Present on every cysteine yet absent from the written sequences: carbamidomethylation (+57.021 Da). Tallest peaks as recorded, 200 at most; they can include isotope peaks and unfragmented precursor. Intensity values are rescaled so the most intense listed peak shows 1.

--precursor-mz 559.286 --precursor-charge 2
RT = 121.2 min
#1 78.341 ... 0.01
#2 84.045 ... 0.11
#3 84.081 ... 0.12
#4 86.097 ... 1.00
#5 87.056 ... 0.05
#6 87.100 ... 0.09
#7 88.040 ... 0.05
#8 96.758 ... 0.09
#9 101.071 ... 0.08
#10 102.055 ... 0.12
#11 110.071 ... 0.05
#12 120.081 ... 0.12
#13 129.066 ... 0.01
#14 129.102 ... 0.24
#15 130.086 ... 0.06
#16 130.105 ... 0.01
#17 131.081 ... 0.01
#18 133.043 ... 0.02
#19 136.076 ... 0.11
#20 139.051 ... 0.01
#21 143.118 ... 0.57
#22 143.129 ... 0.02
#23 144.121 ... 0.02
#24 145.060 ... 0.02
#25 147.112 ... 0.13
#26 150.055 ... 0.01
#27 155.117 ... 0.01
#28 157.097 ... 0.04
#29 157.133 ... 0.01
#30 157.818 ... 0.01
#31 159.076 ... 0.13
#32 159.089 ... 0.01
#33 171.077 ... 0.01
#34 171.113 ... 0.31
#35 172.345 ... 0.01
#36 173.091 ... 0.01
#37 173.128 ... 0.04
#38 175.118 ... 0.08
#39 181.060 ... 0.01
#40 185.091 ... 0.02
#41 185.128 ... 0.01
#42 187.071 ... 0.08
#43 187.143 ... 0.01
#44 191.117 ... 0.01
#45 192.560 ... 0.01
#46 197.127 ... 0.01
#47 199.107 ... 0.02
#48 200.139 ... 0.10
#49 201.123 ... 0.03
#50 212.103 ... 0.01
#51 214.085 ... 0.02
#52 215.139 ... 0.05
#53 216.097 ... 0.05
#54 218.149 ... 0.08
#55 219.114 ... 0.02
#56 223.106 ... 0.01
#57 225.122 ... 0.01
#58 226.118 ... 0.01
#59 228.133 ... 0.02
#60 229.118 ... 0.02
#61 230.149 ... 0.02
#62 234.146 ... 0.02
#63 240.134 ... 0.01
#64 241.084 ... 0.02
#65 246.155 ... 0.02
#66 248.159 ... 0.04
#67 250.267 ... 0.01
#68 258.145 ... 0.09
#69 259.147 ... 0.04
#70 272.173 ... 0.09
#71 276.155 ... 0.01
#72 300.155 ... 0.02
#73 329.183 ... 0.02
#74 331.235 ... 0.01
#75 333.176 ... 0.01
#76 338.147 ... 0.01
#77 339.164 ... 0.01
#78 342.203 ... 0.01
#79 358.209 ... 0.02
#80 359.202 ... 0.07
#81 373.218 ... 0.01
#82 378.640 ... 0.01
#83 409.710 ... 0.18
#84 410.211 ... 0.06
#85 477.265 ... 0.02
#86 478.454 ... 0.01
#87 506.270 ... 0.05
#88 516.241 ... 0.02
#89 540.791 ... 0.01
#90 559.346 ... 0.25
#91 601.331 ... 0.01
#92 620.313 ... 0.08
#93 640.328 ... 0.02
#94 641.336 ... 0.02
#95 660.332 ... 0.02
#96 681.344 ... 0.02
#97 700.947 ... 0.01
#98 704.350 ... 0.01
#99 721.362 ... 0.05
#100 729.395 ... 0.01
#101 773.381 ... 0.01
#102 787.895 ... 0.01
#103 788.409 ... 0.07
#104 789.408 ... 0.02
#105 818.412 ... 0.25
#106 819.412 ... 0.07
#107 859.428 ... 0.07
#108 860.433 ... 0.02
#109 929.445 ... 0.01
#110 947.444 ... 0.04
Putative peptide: GIEPTNFSPR (99%)
Modified residues: none | Theoretical neutral mass: 1116.5564 Da | Matched intensity: 55% | Cleavages seen: 8 of 9 | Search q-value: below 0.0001 | Protein: CXXC motif containing zinc binding protein (TRIADDRAFT_57890, B3S1U7) | Residues: 77-86 | Measured neutral mass: 1116.557 Da | Order not fixed by the main ion series: G1-I2
Peak annotations:
84.05: E-H2O immonium
86.10: L/I immonium
87.06: N immonium
87.10: L/I immonium isotope
102.06: E immonium
120.08: F immonium
143.12: a(2)
144.12: a(2) isotope
157.10: int SP-CO
171.11: b(2)
175.12: y(1)
185.09: int SP
199.11: int PT
216.10: int TN
272.17: y(2)
300.16: b(3)
359.20: y(3)
409.71: y(7)++
410.21: y(7)++ isotope
506.27: y(4)
620.31: y(5)
721.36: y(6)
818.41: y(7)
819.41: y(7) isotope
929.45: y(8)-H2O
947.44: y(8)
Apparently also in the isolation window: SGIAFYTQTK [z=2] - b(2) 145.06, y(1) 147.11, y(2) 248.16, b(3) 258.15, b(4) 329.18, y(4) 477.27, y(5) 640.33

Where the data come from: Species sampled: Trichoplax sp. H2. Recorded for this sample: material: whole animals. For digestion, trypsin was used. How were the spectra acquired? On Q Exactive, using HCD.